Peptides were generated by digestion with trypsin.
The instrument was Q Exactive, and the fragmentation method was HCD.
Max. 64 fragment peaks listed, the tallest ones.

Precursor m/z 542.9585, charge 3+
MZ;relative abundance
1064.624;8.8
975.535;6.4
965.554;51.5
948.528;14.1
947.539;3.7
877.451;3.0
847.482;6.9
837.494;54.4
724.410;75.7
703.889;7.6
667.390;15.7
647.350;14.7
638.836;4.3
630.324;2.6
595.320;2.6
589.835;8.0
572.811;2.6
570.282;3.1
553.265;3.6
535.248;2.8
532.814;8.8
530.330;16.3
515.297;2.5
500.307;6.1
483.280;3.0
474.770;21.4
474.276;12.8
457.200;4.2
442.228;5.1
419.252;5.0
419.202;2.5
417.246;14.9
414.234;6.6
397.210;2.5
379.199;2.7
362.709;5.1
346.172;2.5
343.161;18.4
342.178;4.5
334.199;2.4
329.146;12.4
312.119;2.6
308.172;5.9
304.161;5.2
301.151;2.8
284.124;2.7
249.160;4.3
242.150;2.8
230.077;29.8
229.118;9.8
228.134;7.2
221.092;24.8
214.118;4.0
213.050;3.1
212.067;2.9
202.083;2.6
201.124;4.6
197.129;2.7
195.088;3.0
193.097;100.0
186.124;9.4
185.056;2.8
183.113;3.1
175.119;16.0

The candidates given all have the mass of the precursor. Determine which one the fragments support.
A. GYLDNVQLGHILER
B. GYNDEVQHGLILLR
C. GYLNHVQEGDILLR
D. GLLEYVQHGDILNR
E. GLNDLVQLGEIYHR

A fits best.

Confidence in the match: 99%
Marked peaks: 175.119 is y(1); 186.124 is int NV-CO; 193.097 is a(2); 195.088 is int GH; 201.124 is int LD-CO; 202.083 is int DN-CO; 214.118 is int NV; 221.092 is b(2); 228.134 is int VQ; 229.118 is int LD; 230.077 is int DN; 242.150 is int QL; 304.161 is y(2); 308.172 is int LGH; 329.146 is int DNV; 334.199 is y(5)^2+; 342.178 is int NVQ; 343.161 is int LDN; 362.709 is y(6)^2+; 417.246 is y(3); 419.252 is y(7)^2+; 442.228 is int LDNV; 474.276 is y(8)-H2O^2+; 474.770 is y(8)-NH3^2+; 483.280 is y(8)^2+; 530.330 is y(4); 532.814 is y(9)^2+; 589.835 is y(10)^2+; 638.836 is y(11)-NH3^2+; 647.350 is y(11)^2+; 667.390 is y(5); 703.889 is y(12)^2+; 724.410 is y(6); 837.494 is y(7); 947.539 is y(8)-H2O; 948.528 is y(8)-NH3; 965.554 is y(8); 1064.624 is y(9)